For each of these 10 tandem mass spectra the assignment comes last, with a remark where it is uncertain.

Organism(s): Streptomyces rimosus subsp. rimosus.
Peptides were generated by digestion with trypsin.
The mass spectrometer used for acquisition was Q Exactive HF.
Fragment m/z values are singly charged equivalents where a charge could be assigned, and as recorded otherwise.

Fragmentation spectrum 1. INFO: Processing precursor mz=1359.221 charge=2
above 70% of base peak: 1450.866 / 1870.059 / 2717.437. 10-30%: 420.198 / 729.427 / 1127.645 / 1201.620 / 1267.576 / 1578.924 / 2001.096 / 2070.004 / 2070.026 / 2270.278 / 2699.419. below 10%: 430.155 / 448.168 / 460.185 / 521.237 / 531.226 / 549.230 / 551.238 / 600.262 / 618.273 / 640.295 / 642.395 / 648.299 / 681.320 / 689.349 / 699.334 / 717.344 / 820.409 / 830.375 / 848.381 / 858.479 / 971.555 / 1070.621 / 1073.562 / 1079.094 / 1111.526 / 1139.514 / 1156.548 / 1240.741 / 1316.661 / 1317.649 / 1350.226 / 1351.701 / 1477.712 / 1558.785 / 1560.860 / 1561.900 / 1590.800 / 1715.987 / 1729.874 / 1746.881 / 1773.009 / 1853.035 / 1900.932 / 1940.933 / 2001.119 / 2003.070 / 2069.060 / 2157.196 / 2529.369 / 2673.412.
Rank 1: TSSGDIGVMPGHQPLLGVLESGPVTIR [0.99]
Annotation:
420.198  int. PGHQ
430.155  b5-H2O
448.168  b5
600.262  b7-H2O
618.273  b7
642.395  y6
689.349  a8
699.334  b8-H2O
717.344  b8
729.427  y7
830.375  b9-H2O
848.381  b9
858.479  y8
971.555  y9
1070.621  y10
1079.094  y21++
1111.526  a12
1127.645  y11
1139.514  b12
1240.741  y12
1267.576  b13
1350.226  p-H2O++
1450.866  y14
1477.712  b15
1561.900  y15-NH3
1578.924  y15
1590.800  b16
1715.987  y16
1729.874  b18-NH3
1746.881  b18
1773.009  y17
1853.035  y18-NH3
1870.059  y18
2001.096  y19
2157.196  y21
2270.278  y22
2529.369  y25
2717.437  p

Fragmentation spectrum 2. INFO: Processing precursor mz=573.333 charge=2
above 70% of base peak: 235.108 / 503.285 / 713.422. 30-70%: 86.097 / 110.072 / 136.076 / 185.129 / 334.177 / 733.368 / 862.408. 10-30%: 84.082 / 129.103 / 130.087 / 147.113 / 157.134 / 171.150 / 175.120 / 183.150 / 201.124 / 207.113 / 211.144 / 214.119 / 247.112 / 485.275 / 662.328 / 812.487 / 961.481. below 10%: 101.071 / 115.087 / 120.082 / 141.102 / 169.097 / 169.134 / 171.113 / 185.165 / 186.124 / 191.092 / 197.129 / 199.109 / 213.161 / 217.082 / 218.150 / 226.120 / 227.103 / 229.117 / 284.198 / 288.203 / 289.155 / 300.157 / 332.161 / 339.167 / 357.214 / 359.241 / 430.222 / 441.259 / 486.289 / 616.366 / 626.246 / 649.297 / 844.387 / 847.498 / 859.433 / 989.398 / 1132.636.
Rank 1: YAVVPLPGTTK [0.99]
Annotation:
84.082  Imm-K-NH3
86.097  Imm-L/I
129.103  y1-H2O
130.087  y1-NH3
136.076  Imm-Y
147.113  y1
169.134  int. VP-CO
171.113  int. AV
183.150  int. PL-CO
197.129  int. VP
207.113  a2
211.144  int. PL
235.108  b2
334.177  b3
357.214  y7++
485.275  y5-H2O
503.285  y5
616.366  y6
713.422  y7
812.487  y8

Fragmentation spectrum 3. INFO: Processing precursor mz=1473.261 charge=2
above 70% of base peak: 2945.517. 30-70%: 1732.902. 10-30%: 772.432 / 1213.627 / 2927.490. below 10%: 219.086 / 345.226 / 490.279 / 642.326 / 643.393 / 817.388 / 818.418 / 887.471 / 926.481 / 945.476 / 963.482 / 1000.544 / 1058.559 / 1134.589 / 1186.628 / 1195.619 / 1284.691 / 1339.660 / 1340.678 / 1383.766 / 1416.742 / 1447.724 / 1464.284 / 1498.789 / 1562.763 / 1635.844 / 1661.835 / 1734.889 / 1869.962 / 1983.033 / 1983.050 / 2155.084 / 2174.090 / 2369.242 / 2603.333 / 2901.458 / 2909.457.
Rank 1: GATISFTLGDIHPHDVGQVLDEQGIAVR [0.99]
Annotation:
345.226  y3
643.393  y6
772.432  y7
818.418  y15++
887.471  y8
926.481  y17-H2O++
945.476  b10-H2O
963.482  b10
1000.544  y9
1058.559  b11-H2O
1134.589  y21++
1195.619  b12-H2O
1213.627  b12
1284.691  y12
1383.766  y13
1447.724  b14
1498.789  y14
1562.763  b15
1635.844  y15
1661.835  b16
1732.902  y16
1869.962  y17
1983.033  y18
2155.084  y20
2174.090  b21
2369.242  y22
2603.333  y24
2945.517  p

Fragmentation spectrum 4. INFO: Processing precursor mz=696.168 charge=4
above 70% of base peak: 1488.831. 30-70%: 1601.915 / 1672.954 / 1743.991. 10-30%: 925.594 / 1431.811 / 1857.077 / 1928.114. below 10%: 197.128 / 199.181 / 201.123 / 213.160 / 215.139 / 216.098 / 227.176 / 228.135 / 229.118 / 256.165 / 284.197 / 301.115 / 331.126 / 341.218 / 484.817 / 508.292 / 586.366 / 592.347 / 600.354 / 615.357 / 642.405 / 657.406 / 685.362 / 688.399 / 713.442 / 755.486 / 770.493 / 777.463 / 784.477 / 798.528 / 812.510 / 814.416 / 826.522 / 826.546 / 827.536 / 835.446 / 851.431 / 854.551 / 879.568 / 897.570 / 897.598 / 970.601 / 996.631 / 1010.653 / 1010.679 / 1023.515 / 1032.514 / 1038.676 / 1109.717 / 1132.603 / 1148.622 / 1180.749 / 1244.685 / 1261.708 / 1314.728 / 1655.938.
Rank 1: YRPMRLMALAAVLIAVSLASLVPLGR [0.45]
Annotation:
812.510  y8
925.594  y9
1132.603  b9
1857.077  b17

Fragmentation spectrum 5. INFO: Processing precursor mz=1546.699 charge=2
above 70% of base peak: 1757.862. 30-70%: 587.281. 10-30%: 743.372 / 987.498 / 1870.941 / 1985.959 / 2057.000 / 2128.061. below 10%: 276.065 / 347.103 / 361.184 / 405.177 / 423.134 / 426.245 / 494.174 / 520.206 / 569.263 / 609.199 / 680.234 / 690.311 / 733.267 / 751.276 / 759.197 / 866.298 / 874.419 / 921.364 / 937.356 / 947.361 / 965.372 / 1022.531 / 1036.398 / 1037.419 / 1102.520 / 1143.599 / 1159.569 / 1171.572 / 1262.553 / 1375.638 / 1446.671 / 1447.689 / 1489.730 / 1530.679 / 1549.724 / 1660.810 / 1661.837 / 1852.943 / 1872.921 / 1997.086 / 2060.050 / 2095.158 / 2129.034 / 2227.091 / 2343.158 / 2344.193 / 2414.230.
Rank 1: GEC(cam)DFAADVAADIPLTAIC(cam)DLMGVPEADR [0.99]
Annotation:
276.065  int. C(cam)D
347.103  b3
361.184  y3
405.177  int. DFAA
423.134  int. C(cam)DF
494.174  int. C(cam)DFA
569.263  y5-H2O
587.281  y5
609.199  b5
680.234  b6
733.267  b7-H2O
743.372  y7
751.276  b7
866.298  b8
874.419  y8
947.361  b9-H2O
965.372  b9
987.498  y9
1036.398  b10
1102.520  y10
1171.572  y22++
1262.553  y11
1375.638  y12
1446.671  y13
1530.679  y14-NH3
1660.810  y15
1757.862  y16
1852.943  y17-H2O
1870.941  y17
1985.959  y18
2057.000  y19
2128.061  y20
2227.091  y21

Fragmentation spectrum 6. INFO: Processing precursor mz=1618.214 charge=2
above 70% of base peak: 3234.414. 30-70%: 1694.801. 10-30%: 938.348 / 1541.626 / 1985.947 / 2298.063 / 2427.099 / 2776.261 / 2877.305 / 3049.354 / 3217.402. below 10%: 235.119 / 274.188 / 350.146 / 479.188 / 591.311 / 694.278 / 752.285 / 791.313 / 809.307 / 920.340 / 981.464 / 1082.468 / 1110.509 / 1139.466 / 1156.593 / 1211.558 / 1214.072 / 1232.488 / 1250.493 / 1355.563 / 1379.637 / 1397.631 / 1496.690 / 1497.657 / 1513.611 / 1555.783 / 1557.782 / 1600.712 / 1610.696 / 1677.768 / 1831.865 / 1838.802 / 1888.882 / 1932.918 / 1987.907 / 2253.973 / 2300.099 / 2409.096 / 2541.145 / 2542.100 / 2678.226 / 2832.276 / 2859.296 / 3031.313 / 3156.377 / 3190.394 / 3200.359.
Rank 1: ADGDTPHDEPSQPGHPTVWTENFETSEVR [0.99]
Annotation:
235.119  int. PH
274.188  y2
350.146  int. PHD
479.188  int. PHDE
591.311  y5
694.278  b7
809.307  b8
920.340  b9-H2O
938.348  b9
981.464  y8
1110.509  y9
1211.558  y10
1214.072  y21++
1232.488  b12-H2O
1250.493  b12
1397.631  y11
1496.690  y12
1541.626  b15
1677.768  y14-NH3
1694.801  y14
1831.865  y15
1838.802  b18
1888.882  y16
1985.947  y17
2298.063  y20
2409.096  y21-H2O
2776.261  y24
2859.296  y25-H2O
2877.305  y25
3049.354  y27

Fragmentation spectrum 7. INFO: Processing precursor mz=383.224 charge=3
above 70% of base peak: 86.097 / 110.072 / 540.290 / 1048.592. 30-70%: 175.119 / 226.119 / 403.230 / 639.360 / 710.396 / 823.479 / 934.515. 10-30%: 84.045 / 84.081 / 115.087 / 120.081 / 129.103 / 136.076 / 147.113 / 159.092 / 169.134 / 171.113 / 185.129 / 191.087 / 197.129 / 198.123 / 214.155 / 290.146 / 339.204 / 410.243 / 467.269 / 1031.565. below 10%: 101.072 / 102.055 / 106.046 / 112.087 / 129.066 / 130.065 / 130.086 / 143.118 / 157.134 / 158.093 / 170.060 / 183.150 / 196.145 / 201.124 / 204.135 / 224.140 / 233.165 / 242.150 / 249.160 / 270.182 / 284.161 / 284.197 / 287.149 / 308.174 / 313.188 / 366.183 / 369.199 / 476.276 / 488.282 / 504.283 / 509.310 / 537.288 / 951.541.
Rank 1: VPQLAVHLDR [0.99]
Annotation:
84.045  Imm-Q-NH3
86.097  Imm-L/I
101.072  Imm-Q
110.072  Imm-H
112.087  Imm-R-NH3
143.118  int. AV-CO
157.134  int. LA-CO
158.093  y1-NH3
169.134  a2
171.113  int. AV
175.119  y1
185.129  int. LA
197.129  b2
198.123  int. PQ-CO
214.155  int. QL-CO
226.119  int. PQ
242.150  int. QL
284.197  int. LAV
290.146  y2
308.174  int. AVH
313.188  int. QLA
339.204  int. PQL
403.230  y3
410.243  int. PQLA
467.269  y8-H2O++
476.276  y8++
509.310  b5
540.290  y4
639.360  y5
710.396  y6
823.479  y7
934.515  y8-NH3
951.541  y8
1031.565  y9-NH3
1048.592  y9

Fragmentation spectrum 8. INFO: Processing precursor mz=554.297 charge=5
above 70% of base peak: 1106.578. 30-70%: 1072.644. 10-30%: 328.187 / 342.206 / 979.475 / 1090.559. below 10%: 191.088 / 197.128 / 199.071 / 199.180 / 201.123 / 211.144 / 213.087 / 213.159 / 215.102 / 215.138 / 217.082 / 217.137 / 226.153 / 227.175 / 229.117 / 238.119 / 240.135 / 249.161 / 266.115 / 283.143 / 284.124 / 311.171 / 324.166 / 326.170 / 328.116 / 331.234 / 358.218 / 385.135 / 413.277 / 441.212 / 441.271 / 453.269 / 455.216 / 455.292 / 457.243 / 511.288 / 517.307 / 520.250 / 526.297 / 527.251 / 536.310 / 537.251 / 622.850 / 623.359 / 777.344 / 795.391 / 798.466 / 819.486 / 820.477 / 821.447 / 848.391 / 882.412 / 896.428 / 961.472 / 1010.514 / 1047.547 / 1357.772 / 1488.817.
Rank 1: DVVSHIIGLESEMLGDPRPIHSLPR [0.90]
Annotation:
199.071  int. ES-H2O
199.180  int. II-CO
201.123  int. SL
211.144  int. PI
213.087  int. DP
215.102  b2
217.082  int. ES
227.175  int. II
324.166  int. VSH
358.218  y9+++
453.269  y12+++
520.250  b5-H2O
622.850  y11++
819.486  y7
821.447  b8
1072.644  y9
1357.772  y12
1488.817  y13

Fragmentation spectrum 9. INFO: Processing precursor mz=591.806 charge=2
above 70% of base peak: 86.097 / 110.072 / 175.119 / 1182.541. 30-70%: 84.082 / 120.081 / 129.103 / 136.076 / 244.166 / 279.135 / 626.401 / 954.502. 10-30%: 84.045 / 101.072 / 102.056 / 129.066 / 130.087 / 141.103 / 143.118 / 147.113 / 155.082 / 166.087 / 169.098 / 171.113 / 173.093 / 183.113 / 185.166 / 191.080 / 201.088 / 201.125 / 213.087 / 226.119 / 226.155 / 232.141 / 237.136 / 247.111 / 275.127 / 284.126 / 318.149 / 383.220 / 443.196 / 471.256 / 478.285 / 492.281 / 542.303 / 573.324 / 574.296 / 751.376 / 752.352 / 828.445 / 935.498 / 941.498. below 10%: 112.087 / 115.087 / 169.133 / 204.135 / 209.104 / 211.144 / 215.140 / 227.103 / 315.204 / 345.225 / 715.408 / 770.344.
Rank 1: APDAPLLDADGK [0.90]
Annotation:
84.082  Imm-K-NH3
86.097  Imm-L/I
129.103  y1-H2O
130.087  y1-NH3
141.103  a2
147.113  y1
169.098  b2
204.135  y2
284.126  b3
828.445  y8

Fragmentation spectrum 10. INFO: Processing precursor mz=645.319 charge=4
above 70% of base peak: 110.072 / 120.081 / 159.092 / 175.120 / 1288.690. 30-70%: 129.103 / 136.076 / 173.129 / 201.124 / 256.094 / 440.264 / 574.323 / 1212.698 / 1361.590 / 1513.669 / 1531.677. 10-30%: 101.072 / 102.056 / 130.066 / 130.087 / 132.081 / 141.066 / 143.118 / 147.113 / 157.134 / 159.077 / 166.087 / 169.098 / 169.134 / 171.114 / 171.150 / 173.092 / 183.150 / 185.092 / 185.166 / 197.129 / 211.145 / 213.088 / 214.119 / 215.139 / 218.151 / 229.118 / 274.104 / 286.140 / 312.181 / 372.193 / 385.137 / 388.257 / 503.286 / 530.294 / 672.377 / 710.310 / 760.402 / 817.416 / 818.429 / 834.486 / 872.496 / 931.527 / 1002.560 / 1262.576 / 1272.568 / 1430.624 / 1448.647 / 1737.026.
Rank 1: AESAHDVIENSHASTVLGWADGLAK [0.85]
Annotation:
102.056  Imm-E
110.072  Imm-H
129.103  y1-H2O
130.087  y1-NH3
141.066  int. SA-H2O
143.118  int. LG-CO
147.113  y1
159.077  int. SA
159.092  Imm-W
171.114  int. LG
173.092  a2
201.124  y2-NH3
218.151  y2
286.140  int. DGL
372.193  y7-NH3++
388.257  y4
503.286  y5
574.323  y6
710.310  b7
760.402  y7
817.416  y8
1272.568  b12-H2O
1288.690  y13
1430.624  b14-H2O
1448.647  b14
1531.677  b15-H2O